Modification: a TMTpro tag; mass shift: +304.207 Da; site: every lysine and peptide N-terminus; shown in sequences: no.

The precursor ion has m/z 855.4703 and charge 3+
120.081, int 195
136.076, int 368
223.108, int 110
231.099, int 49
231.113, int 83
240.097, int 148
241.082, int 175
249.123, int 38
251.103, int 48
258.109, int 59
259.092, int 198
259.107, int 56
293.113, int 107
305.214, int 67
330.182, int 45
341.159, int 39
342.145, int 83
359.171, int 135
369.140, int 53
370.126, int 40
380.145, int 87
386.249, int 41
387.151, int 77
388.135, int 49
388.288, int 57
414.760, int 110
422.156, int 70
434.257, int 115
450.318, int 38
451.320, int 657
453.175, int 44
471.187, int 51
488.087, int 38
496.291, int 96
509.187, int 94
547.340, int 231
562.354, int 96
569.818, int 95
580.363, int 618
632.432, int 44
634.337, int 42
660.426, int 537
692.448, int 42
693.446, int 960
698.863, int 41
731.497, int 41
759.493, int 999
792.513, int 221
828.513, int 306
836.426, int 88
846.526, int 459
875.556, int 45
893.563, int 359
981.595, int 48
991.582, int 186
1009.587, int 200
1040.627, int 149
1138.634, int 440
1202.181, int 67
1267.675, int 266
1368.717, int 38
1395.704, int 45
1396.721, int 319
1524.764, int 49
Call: ELLVSYEEEQFTVLEK
Confidence in the match: near certain, 99%
Modifications: only the fixed ones
Calculated mass: 2563.3918 Da
Share of listed intensity explained: 88%
Bond coverage: 15 of 15
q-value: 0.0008
Organism: Homo sapiens
Measured neutral mass: 2563.389 Da
Peak labels:
ion	m/z
y1	451.320
y2	580.363
y3	693.446
y4	792.513
y5	893.563
y6	1040.627
b1	434.257
b2	547.340
b3	660.426
b4	759.493
b5	846.526
b6	1009.587
b7	1138.634
b8	1267.675
b9	1396.721
b10	1524.764
y2-H2O	562.354
y5-H2O	875.556
b5-H2O	828.513
b6-H2O	991.582
a3	632.432
a4	731.497
a6	981.595
a9	1368.717
int(SY-CO)	223.108
int(EE-CO)	231.099
int(FT-H2O)	231.113
int(EQ-H2O)	240.097
int(EE-H2O)	241.082
int(FT)	249.123
int(SY)	251.103
int(EQ)	258.109
int(EE)	259.092
int(YE)	293.113
int(EEQ-H2O)	369.140
int(EEE-H2O)	370.126
int(SYE)	380.145
int(EEQ)	387.151
int(EEE)	388.135
int(YEE)	422.156
int(SYEE)	509.187
F immonium	120.081
Y immonium	136.076
cleaved tag	305.214

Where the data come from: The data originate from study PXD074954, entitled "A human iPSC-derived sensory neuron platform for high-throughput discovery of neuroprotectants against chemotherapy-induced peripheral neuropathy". The sample material stems from Homo sapiens. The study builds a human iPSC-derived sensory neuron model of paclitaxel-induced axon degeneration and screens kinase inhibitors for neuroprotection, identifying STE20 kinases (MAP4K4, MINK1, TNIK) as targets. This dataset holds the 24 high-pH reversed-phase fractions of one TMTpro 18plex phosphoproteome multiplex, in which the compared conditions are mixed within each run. The sample: run type: fraction series; extract: Fe-NTA phosphopeptide enrichment; fraction: 1. Protein digestion was performed with trypsin. Spectra from Orbitrap Ascend, fragmentation method HCD.